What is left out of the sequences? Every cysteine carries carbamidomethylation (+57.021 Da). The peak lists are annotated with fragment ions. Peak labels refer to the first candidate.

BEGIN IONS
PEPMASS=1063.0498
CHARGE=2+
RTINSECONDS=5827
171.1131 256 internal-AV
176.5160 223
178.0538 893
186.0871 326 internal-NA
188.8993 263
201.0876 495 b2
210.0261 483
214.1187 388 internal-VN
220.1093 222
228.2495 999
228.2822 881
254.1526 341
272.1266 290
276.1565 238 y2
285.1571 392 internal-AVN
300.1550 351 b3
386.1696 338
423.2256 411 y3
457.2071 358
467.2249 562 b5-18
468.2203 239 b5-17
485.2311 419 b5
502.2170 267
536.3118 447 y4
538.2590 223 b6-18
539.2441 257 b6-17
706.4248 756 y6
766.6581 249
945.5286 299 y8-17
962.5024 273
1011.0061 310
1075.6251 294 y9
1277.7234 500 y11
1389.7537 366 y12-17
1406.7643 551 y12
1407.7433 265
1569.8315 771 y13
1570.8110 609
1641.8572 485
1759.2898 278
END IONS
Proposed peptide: EAVNAAYETTLQQGLLFEK, very strong, 99%
Calculated monoisotopic mass: 2124.0739 Da
Bonds covered: 11 of 18
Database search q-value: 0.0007
Observed mass: 2124.085 Da
Order not fixed by the main ion series: E1-A2, N4-A5, L11-Q13, G14-L15, E18-K19

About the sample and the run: Sample from Temnothorax nylanderi. Proteolysis was carried out with trypsin. The instrument in this experiment was Q Exactive HF; ions were fragmented by HCD.